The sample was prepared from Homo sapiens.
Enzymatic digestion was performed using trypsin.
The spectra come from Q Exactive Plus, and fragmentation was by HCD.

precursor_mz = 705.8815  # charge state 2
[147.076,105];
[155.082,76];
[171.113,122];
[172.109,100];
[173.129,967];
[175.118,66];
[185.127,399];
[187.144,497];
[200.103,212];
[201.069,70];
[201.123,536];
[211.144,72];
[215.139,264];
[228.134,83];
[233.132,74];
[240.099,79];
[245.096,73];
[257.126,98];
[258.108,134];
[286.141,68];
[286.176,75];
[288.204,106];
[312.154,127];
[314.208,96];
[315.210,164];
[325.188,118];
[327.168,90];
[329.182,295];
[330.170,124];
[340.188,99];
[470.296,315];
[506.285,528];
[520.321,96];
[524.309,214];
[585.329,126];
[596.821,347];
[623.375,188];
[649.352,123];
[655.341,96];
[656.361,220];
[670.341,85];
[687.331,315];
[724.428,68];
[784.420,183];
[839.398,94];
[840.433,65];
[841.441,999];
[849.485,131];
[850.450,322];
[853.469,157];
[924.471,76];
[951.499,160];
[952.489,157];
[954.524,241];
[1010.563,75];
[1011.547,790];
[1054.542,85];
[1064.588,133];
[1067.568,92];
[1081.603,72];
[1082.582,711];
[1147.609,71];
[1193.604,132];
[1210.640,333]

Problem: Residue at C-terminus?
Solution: Arginine [R].

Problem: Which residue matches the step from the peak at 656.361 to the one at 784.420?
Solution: The spacing comes out at 128.059. That corresponds to glutamine (Q), residue mass 128.059.

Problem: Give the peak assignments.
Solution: 185.127 y1 | 286.176 y2 | 470.296 y4 | 585.329 y5 | 656.361 y6 | 784.420 y7 | 841.441 y8 | 954.524 y9 | 1011.547 y10 | 1082.582 y11 | 1210.640 y12 | 201.123 b2 | 329.182 b3 | 596.821 y12-H2O^2 | 312.154 b3-NH3 | 173.129 a2 | 171.113 int(GL) | 172.109 int(QA-CO) | 187.144 int(LT-CO) | 200.103 int(QA) | 215.139 int(LT) | 228.134 int(VQ) | 257.126 int(QAG) | 258.108 int(ADA)

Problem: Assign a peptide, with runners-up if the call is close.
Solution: TVQAGLGQADALTR(+10)
Confidence in the match: 99%

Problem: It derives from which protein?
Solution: tRNA (guanosine(18)-2'-O)-methyltransferase TARBP1 (TARBP1, Q13395), residues 268 to 281.

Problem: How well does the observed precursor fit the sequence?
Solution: m/z (calc) = 705.8824; error = -1.2 ppm.

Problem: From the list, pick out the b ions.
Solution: b2 and b3.